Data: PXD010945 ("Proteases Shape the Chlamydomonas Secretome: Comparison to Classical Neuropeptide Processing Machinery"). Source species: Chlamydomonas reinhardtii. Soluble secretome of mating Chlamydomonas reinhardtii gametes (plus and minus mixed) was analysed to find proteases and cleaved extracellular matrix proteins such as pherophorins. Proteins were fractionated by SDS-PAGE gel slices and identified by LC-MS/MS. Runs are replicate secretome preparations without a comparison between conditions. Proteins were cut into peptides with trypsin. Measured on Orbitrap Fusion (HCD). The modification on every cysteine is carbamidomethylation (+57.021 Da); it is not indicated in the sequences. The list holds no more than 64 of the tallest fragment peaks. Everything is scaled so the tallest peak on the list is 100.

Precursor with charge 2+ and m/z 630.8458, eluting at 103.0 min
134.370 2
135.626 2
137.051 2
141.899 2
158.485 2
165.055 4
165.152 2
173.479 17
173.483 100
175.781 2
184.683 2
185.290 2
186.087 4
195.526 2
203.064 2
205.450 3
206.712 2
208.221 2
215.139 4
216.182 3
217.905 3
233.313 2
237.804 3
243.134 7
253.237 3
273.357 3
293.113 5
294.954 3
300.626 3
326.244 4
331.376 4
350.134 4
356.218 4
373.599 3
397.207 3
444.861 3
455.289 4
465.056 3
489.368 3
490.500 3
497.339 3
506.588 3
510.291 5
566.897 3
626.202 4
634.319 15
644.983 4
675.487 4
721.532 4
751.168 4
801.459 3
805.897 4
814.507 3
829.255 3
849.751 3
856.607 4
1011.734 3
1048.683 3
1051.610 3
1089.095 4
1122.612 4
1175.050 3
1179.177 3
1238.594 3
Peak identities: 634.32 [y6] | 243.13 [b2] | 356.22 [b3] | 455.29 [b4] | 293.11 [y2-NH3] | 350.13 [y3-NH3] | 215.14 [a2]
Possible identities:
#1 ELLVTAPGLGQY - 0.70